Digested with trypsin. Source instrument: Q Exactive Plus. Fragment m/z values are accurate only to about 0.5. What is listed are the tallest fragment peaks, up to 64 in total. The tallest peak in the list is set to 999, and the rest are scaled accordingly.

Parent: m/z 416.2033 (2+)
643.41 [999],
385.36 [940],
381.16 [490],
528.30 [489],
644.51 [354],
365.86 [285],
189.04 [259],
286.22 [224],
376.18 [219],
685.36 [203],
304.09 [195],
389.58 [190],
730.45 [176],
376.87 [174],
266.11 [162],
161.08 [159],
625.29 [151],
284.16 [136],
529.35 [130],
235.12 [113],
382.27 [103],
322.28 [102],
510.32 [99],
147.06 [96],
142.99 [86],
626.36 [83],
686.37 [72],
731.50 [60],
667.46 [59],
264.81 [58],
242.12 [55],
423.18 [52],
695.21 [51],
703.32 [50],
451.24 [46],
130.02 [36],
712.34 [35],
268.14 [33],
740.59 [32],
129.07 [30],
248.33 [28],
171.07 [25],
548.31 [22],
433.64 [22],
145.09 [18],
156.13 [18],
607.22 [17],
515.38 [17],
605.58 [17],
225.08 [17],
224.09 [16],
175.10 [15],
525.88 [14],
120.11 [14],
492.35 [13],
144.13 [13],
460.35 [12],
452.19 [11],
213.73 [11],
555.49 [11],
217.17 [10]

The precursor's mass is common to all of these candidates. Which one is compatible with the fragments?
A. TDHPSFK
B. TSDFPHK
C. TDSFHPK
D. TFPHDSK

B fits best.

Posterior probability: 99%
Annotated peaks: y1 at 147.06 | y2 at 284.16 | y3 at 381.16 | y4 at 528.30 | y4++ at 264.81 | y5 at 643.41 | y5++ at 322.28 | y6 at 730.45 | y6++ at 365.86 | b2 at 189.04 | b3 at 304.09 | b4 at 451.24 | b5 at 548.31 | b6 at 685.36 | y1-H2O at 129.07 | y1-NH3 at 130.02 | y2-H2O at 266.11 | y5-H2O at 625.29 | y6-H2O at 712.34 | b2-H2O at 171.07 | b3-H2O at 286.22 | a2 at 161.08 | a4 at 423.18 | imm F at 120.11 | y3 13C at 382.27 | b4 13C at 452.19 | y4 13C at 529.35 | y5 13C at 644.51 | b6 13C at 686.37 | y6 13C at 731.50